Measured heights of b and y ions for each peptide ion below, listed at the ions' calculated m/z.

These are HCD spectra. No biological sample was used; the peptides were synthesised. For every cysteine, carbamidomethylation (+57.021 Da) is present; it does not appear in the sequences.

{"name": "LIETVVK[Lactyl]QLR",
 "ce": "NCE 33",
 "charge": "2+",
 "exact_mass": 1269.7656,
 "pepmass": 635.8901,
 "ms2": {"1044.605": [100, "y8"], "715.446": [55, "y5"], "915.562": [53, "y7"], "227.175": [35, "b2"], "616.378": [28, "y4"], "814.515": [27, "y6"], "175.119": [16, "y1"], "416.262": [12, "y3"], "288.203": [10, "y2"], "1157.689": [6, "y9"], "356.218": [6, "b3"], "457.266": [3, "b4"], "358.227": [3, "y5(2+)"]}}

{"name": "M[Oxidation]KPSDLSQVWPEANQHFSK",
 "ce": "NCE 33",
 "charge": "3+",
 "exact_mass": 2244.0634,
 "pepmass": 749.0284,
 "ms2": {"1057.506": [100, "y9"], "1002.492": [34, "b9"], "903.424": [29, "b8"], "1243.585": [26, "y10"], "147.113": [25, "y1"], "529.257": [24, "y9(2+)"], "831.411": [15, "y7"], "960.453": [11, "y8"], "760.374": [11, "y6"], "452.216": [10, "b8(2+)"], "518.272": [10, "y4"], "622.296": [10, "y10(2+)"], "985.474": [9, "y17(2+)"], "775.365": [9, "b7"], "276.138": [9, "b2"], "234.145": [7, "y2"], "688.333": [7, "b6"], "575.249": [6, "b5"], "381.213": [6, "y3"]}}

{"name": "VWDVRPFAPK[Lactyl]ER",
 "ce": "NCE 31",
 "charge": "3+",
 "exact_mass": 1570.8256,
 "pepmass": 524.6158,
 "ms2": {"643.846": [100, "y10(2+)"], "586.333": [98, "y9(2+)"], "175.119": [68, "y1"], "736.886": [63, "y11(2+)"], "601.330": [16, "y4"], "916.489": [15, "y7"], "286.155": [11, "b2"], "486.259": [11, "b8(2+)"], "301.169": [9, "y4(2+)"], "672.367": [6, "y5"], "410.222": [6, "y6(2+)"], "536.799": [5, "y8(2+)"], "819.436": [3, "y6"], "401.182": [3, "b3"], "500.250": [3, "b4"], "304.162": [3, "y2"], "634.843": [2, "b10(2+)"], "328.679": [1, "b5(2+)"], "656.352": [1, "b5"], "699.364": [1, "b11(2+)"]}}

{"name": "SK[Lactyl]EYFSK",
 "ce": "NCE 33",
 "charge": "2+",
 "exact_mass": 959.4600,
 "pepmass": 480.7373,
 "ms2": {"673.319": [100, "y5"], "234.145": [82, "y2"], "381.213": [56, "y3"], "288.155": [52, "b2"], "544.277": [44, "y4"], "417.198": [40, "b3"], "147.113": [37, "y1"], "873.435": [15, "y6"], "437.221": [15, "y6(2+)"], "580.261": [6, "b4"]}}

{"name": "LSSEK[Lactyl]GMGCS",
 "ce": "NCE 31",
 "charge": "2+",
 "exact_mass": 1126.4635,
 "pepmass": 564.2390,
 "ms2": {"106.050": [100, "y1"], "323.102": [71, "y3"], "674.336": [48, "b6"], "201.123": [40, "b2"], "417.198": [38, "b4"], "805.376": [25, "b7"], "617.314": [20, "b5"], "337.671": [12, "b6(2+)"], "862.398": [11, "b8"], "511.164": [11, "y5"], "431.702": [10, "b8(2+)"], "288.155": [7, "b3"], "309.161": [4, "b5(2+)"], "511.718": [1, "b9(2+)"], "403.192": [1, "b7(2+)"], "711.280": [1, "y6"], "1022.428": [1, "b9"], "464.181": [1, "y8(2+)"]}}

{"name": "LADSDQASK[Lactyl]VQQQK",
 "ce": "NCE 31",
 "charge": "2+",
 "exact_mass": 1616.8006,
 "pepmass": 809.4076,
 "ms2": {"917.505": [100, "y7"], "630.357": [78, "y5"], "531.289": [75, "y4"], "185.128": [70, "b2"], "300.155": [53, "b3"], "275.171": [51, "y2"], "830.473": [43, "y6"], "147.113": [40, "y1"], "387.187": [35, "b4"], "988.542": [34, "y8"], "403.230": [34, "y3"], "502.214": [26, "b5"], "701.310": [23, "b7"], "630.273": [12, "b6"], "988.458": [4, "b9"], "544.267": [4, "b10(2+)"], "752.866": [4, "y13(2+)"], "616.318": [3, "y10(2+)"], "736.355": [2, "b13(2+)"], "558.804": [2, "y9(2+)"], "1116.601": [1, "y9"]}}

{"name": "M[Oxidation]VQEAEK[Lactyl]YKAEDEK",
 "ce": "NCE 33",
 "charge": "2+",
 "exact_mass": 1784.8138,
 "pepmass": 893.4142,
 "ms2": {"1282.616": [100, "y10"], "375.170": [84, "b3"], "1411.659": [80, "y11"], "591.262": [80, "y5"], "882.420": [79, "y7"], "719.357": [75, "y6"], "276.155": [71, "y2"], "1082.536": [67, "y8"], "1211.579": [62, "y9"], "247.111": [53, "b2"], "1539.717": [42, "y12"], "391.182": [39, "y3"], "504.212": [33, "b4"], "147.113": [28, "y1"], "520.225": [27, "y4"], "770.362": [25, "y12(2+)"], "575.249": [17, "b5"], "1510.673": [13, "b12"], "704.292": [12, "b6"], "904.408": [11, "b7"], "641.812": [9, "y10(2+)"], "706.333": [8, "y11(2+)"], "819.896": [8, "y13(2+)"], "1395.646": [8, "b11"], "1266.604": [6, "b10"], "1067.471": [5, "b8"], "1638.786": [5, "y13"], "541.772": [3, "y8(2+)"], "606.293": [3, "y9(2+)"], "755.840": [2, "b12(2+)"], "1195.566": [1, "b9"]}}

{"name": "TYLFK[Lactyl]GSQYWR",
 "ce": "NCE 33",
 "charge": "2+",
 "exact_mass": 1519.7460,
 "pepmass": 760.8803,
 "ms2": {"265.118": [100, "b2"], "796.374": [98, "y6"], "997.499": [83, "b8"], "996.490": [55, "y7"], "1143.558": [37, "y8"], "175.119": [35, "y1"], "378.202": [32, "b3"], "1256.642": [19, "y9"], "739.352": [17, "y5"], "361.198": [12, "y2"], "524.262": [11, "y3"], "499.253": [8, "b8(2+)"], "525.271": [7, "b4"], "652.320": [5, "y4"]}}

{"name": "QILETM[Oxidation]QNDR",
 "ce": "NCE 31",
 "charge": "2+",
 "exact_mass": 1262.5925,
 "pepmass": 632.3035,
 "ms2": {"1022.457": [100, "y8"], "909.373": [84, "y7"], "175.119": [79, "y1"], "780.331": [75, "y6"], "242.150": [72, "b2"], "532.247": [47, "y4"], "355.234": [35, "b3"], "679.283": [34, "y5"], "404.189": [25, "y3"], "511.732": [13, "y8(2+)"], "340.145": [9, "y5(2+)"], "390.669": [5, "y6(2+)"], "290.146": [3, "y2"], "455.190": [2, "y7(2+)"]}}

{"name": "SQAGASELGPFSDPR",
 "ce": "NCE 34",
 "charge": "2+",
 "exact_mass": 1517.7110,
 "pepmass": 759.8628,
 "ms2": {"272.172": [100, "y2"], "216.098": [25, "b2"], "775.373": [21, "y7"], "175.119": [18, "y1"], "1104.532": [13, "y10"], "1232.591": [11, "y12"], "888.457": [10, "y8"], "1303.628": [10, "y13"], "718.352": [8, "y6"], "287.135": [7, "b3"], "1017.500": [5, "y9"], "1175.569": [4, "y11"], "415.194": [2, "b5"], "344.156": [2, "b4"], "387.199": [2, "y3"], "502.226": [2, "b6"]}}

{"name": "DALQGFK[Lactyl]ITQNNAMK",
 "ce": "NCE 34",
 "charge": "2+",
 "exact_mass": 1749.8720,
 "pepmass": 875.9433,
 "ms2": {"806.383": [100, "y7"], "1323.673": [71, "y11"], "919.467": [65, "y8"], "1119.583": [51, "y9"], "187.071": [44, "b2"], "577.276": [34, "y5"], "300.155": [31, "b3"], "1266.651": [22, "y10"], "147.113": [19, "y1"], "463.233": [18, "y4"], "705.335": [18, "y6"], "278.153": [16, "y2"], "485.235": [11, "b5"], "349.190": [11, "y3"], "1451.731": [7, "y12"], "428.214": [4, "b4"], "632.304": [4, "b6"]}}

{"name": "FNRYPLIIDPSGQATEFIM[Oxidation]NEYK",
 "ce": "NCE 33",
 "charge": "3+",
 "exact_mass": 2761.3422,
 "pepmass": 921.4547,
 "ms2": {"1132.615": [100, "b9"], "904.504": [49, "b7"], "1017.588": [28, "b8"], "1190.540": [27, "y9"], "791.420": [26, "b6"], "1089.492": [21, "y8"], "960.450": [20, "y7"], "1261.577": [20, "y10"], "147.113": [16, "y1"], "700.297": [15, "y5"], "310.176": [12, "y2"], "418.220": [11, "b3"], "553.262": [10, "y4"], "815.875": [9, "y14(2+)"], "813.381": [8, "y6"], "581.283": [6, "b4"], "396.214": [5, "b6(2+)"], "509.298": [5, "b8(2+)"], "452.756": [4, "b7(2+)"], "1533.689": [4, "y13"]}}